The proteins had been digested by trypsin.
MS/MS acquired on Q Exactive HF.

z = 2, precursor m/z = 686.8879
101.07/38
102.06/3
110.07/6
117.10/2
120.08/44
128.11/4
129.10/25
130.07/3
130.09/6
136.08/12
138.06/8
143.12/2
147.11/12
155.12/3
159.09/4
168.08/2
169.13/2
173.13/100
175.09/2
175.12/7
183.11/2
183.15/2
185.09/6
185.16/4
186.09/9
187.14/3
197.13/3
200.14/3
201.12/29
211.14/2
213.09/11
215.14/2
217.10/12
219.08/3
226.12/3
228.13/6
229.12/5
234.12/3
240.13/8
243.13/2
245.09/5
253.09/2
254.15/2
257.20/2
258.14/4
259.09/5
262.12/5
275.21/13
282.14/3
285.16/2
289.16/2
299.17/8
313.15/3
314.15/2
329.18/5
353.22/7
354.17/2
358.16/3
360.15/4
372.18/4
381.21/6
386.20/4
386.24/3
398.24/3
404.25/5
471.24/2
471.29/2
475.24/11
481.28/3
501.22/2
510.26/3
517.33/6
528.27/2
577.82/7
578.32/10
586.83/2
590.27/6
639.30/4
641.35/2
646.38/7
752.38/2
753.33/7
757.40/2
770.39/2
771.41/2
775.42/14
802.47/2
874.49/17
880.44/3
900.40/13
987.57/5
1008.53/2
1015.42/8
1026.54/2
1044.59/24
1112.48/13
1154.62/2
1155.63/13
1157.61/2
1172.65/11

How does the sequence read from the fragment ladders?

The precursor's neutral mass is 1371.761 Da, given m/z 686.8879 and charge 2+.

Series: y; read from: C-terminus; start: water plus a proton (19.018):
y1 147.11: +128.09 = K
y2 275.21: +128.10 = K
y3 404.25: +129.04 = E
y4 517.33: +113.08 = L/I
y5 646.38: +129.05 = E
y6 775.42: +129.04 = E
y7 874.49: +99.07 = V
y8 987.57: +113.08 = L/I
y9 1044.59: +57.02 = G
y10 1172.65: +128.06 = Q
Whole peptide (MH+) minus the last y ion: 200.12 = perhaps L/I + S, or T + V (order unknown)

The b series goes from the N-terminus, and its starting value is a proton (1.007):
b2 201.12: +200.11 = perhaps L/I + S, or T + V (order unknown)
b3 329.18: +128.06 = Q

From these steps alone: [200.11 Da]QGLVEELEKK. L stands for leucine or isoleucine, which have the same mass.

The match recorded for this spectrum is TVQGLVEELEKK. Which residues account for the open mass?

The gap of 200.11 is TV, calculated 200.116.
Whole peptide: calculated 1371.761 Da, measured 1371.761.

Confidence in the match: firm, 99%
Explained peaks: 101.07: immonium Q | 102.06: immonium E | 129.10: y1-H2O | 130.09: y1-NH3 | 147.11: y1 | 173.13: a2 | 183.11: b2-H2O | 186.09: internal-QG | 200.14: internal-VQ-CO | 201.12: b2 | 215.14: internal-EL-CO | 228.13: internal-VQ | 229.12: internal-VE | 240.13: internal-EK-H2O | 243.13: internal-EL | 257.20: y2-H2O | 258.14: internal-EK | 259.09: internal-EE | 275.21: y2 | 285.16: internal-VQG | 299.17: internal-QGL | 329.18: b3 | 354.17: internal-EEL-H2O | 358.16: internal-VEE | 372.18: internal-EEL | 386.24: y3-H2O | 398.24: internal-VQGL | 404.25: y3 | 471.24: internal-LVEE | 481.28: b5-H2O | 501.22: internal-EELE | 517.33: y4 | 577.82: y10-H2O^2+ | 578.32: y10-NH3^2+ | 586.83: y10^2+ | 646.38: y5 | 757.40: y6-H2O | 775.42: y6 | 874.49: y7 | 987.57: y8 | 1044.59: y9 | 1155.63: y10-NH3 | 1172.65: y10